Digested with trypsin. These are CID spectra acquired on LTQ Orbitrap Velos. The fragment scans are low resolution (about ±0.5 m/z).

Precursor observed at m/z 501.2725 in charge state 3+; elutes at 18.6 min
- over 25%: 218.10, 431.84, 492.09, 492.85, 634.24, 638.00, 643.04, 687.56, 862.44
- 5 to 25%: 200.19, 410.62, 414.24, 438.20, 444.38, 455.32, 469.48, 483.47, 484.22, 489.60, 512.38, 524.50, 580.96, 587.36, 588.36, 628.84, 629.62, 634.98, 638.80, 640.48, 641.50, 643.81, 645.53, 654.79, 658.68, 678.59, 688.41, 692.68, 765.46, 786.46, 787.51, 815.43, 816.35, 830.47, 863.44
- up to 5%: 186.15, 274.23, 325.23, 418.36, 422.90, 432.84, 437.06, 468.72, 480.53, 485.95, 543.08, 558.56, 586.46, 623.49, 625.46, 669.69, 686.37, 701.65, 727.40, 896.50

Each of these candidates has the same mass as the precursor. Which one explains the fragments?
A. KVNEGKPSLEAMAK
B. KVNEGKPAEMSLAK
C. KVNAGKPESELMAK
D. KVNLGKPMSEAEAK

D
Matches among the b and y ions: 6 for A, 9 for B, 6 for C and 17 for D.

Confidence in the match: confident, 99%
Peak labels:
| m/z | ion |
|---|---|
| 218.10 | y2 |
| 418.36 | y4 |
| 634.24 | y6 |
| 765.46 | y7 |
| 862.44 | y8 |
| 431.84 | y8++ |
| 524.50 | y10++ |
| 580.96 | y11++ |
| 638.00 | y12++ |
| 687.56 | y13++ |
| 455.32 | b4 |
| 512.38 | b5 |
| 640.48 | b6 |
| 643.04 | b12++ |
| 678.59 | b13++ or y13-H2O++ |
| 641.50 | b6 M+1 |
| 863.44 | y8 M+1 |